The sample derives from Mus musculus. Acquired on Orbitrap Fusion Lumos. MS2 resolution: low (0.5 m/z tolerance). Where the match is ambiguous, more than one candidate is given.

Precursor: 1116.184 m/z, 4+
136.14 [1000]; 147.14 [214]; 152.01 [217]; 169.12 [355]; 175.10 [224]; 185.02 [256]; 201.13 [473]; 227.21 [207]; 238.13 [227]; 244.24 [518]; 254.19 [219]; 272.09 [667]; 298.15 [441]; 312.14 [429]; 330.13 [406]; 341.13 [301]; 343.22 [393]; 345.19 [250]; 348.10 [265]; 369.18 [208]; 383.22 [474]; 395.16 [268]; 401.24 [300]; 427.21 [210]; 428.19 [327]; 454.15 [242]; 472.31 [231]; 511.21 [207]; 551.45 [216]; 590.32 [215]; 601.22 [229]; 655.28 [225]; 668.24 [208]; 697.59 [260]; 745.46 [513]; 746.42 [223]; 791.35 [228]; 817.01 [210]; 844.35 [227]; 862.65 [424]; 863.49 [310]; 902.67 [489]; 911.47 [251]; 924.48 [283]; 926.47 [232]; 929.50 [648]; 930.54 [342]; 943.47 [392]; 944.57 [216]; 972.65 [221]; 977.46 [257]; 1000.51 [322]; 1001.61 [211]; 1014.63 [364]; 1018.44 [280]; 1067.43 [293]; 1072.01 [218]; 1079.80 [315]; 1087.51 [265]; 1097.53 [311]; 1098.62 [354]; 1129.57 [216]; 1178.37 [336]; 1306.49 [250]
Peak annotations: none
Top hit: unassigned
Measured neutral mass: 4460.707 Da